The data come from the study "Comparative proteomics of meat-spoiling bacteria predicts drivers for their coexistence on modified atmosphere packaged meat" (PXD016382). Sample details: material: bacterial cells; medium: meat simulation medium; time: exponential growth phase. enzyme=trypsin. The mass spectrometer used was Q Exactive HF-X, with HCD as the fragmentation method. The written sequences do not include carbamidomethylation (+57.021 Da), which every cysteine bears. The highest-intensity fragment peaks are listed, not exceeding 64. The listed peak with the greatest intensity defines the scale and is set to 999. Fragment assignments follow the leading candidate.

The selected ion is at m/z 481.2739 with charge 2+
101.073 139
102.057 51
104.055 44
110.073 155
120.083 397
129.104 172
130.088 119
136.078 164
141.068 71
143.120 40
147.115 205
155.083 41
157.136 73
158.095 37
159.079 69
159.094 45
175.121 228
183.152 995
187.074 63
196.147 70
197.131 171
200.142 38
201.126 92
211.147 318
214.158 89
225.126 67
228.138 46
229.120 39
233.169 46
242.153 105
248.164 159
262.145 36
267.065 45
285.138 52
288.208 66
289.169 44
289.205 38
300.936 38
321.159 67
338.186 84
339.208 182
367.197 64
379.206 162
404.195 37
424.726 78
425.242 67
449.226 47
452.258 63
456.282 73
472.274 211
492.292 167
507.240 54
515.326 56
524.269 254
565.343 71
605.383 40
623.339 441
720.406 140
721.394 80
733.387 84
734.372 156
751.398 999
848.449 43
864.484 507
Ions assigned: 175.121 [y1], 338.186 [y2], 524.269 [y3], 623.339 [y4], 751.398 [y5], 864.484 [y6], 211.147 [b2], 339.208 [b3], 158.095 [y1-17], 321.159 [y2-17], 507.240 [y3-17], 734.372 [y5-17], 183.152 [a2], 200.142 [internal-QV-28], 214.158 [internal-LQ-28], 228.138 [internal-QV], 242.153 [internal-LQ], 449.226 [internal-VWY], 101.073 [immonium Q], 136.078 [immonium Y], 159.094 [immonium W]
Putative peptide: PLQVWYR (confidence 0.99)
PTMs: none
Elemental formula: C47H68N12O10
Calculated mass: 960.5181 Da
Mass error: +15.7 ppm
Order taken from the database: none